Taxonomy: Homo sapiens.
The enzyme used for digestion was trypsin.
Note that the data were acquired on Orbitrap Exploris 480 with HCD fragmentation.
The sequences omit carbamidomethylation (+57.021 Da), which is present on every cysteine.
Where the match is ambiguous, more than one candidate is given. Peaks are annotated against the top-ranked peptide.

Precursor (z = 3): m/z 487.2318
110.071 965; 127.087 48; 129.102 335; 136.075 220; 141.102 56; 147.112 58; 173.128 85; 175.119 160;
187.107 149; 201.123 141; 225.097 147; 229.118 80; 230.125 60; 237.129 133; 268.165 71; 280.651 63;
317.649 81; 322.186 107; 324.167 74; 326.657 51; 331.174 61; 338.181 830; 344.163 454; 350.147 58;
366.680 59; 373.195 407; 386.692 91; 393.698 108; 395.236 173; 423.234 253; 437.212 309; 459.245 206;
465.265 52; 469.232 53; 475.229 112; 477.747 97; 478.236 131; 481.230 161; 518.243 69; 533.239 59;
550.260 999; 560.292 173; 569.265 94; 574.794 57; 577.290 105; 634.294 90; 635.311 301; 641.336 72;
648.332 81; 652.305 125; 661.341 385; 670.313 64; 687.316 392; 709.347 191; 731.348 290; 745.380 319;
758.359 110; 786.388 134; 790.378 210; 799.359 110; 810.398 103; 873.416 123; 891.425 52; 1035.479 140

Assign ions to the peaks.
110.07	Imm-H
175.12	y1
225.10	b2
230.13	y3^2
280.65	y4^2
322.19	y2
326.66	b7-H2O^2
331.17	y5^2
386.69	y6-H2O^2
437.21	y7-H2O^2
459.25	y3
481.23	p-H2O^3
518.24	y9^2
560.29	y4
569.27	b6
574.79	y10^2
634.29	b12-H2O^2
652.31	b7-H2O
661.34	y5
670.31	b7
790.38	y6
799.36	b8
873.42	y7-H2O
891.43	y7
1035.48	y9

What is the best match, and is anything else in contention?
HSSLGSTETTHFR (prob. 99%)